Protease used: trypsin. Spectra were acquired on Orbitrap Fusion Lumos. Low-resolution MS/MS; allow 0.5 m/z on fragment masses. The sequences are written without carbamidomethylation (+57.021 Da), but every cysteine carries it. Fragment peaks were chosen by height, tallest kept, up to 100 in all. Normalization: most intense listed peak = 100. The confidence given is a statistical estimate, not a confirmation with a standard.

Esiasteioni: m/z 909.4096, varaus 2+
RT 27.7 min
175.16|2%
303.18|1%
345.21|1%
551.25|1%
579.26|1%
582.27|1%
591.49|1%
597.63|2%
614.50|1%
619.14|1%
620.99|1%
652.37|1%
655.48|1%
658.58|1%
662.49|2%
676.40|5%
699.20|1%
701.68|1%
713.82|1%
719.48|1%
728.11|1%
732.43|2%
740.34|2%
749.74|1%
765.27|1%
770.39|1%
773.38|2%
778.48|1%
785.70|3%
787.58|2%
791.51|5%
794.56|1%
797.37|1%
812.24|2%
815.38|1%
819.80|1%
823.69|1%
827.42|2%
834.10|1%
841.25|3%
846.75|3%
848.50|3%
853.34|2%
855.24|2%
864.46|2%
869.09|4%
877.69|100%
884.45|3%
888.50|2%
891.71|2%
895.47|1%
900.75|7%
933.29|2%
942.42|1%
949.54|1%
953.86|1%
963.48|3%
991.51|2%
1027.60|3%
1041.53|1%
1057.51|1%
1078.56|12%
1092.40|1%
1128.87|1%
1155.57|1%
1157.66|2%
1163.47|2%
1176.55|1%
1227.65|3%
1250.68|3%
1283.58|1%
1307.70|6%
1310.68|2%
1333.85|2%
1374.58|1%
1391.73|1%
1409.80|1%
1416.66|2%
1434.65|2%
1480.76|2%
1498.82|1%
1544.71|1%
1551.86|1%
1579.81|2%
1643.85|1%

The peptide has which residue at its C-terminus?
Arginine, written R.

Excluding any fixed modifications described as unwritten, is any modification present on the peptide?
Yes, list oxidation on M4.

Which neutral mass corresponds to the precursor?
Using (m/z − 1.00728) × 2, the mass is 1816.805 Da.

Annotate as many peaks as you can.
y(1) (175.16), y(6) (662.49), y(7) (791.51), y(10) (1078.56), y(12) (1250.68), b(6) (740.34), b(9) (1027.60), b(11) (1227.65), y(14)-18 (1480.76), a(8) (884.45)

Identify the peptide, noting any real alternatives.
YRTM(ox)GDGDDEAFVAVR 99%

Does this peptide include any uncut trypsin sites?
1, on the C-terminal side of R2.

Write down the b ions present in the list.
b6, b9 and b11.

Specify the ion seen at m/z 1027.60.
The signal at m/z 1027.60 corresponds to b(9), namely the first 9 residues (YRTMGDGDD), charge 1+.